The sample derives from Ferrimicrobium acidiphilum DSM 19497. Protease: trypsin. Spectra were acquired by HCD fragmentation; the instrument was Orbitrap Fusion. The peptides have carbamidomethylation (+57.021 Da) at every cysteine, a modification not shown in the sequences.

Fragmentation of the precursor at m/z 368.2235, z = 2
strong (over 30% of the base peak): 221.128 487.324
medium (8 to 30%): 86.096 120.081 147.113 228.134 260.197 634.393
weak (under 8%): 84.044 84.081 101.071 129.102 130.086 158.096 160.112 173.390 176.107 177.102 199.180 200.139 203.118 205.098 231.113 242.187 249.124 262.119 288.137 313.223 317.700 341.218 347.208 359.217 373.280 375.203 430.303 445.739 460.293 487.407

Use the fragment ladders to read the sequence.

With m/z 368.2235 and charge 2+, the precursor has a neutral mass of 734.432 Da.

y ladder as read from the C-terminus, with water plus a proton (19.018) as the base:
y1 147.113: +128.095 = K
y2 260.197: +113.084 = L/I
y3 373.280: +113.083 = L/I
y4 430.303: +57.023 = G
y5 487.324: +57.021 = G
y6 634.393: +147.069 = F
Remaining mass between the last y ion and MH+: 101.05 = T

TFGGIIK is the matched peptide, and its calculated mass is 734.433 Da. These steps cannot tell L from I.

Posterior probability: 0.99
Fragment matches: 147.113 y1; 260.197 y2; 373.280 y3; 430.303 y4; 487.324 y5; 634.393 y6; 317.700 y6^2+; 249.124 b2; 129.102 y1-H2O; 130.086 y1-NH3; 242.187 y2-H2O; 231.113 b2-H2O; 288.137 b3-H2O; 221.128 a2; 359.217 precursor-H2O^2+; 177.102 internal-FG-CO; 205.098 internal-FG; 228.134 internal-GGI; 262.119 internal-FGG; 341.218 internal-GGII; 375.203 internal-FGGI; 84.081 immonium K-NH3; 86.096 immonium L/I; 120.081 immonium F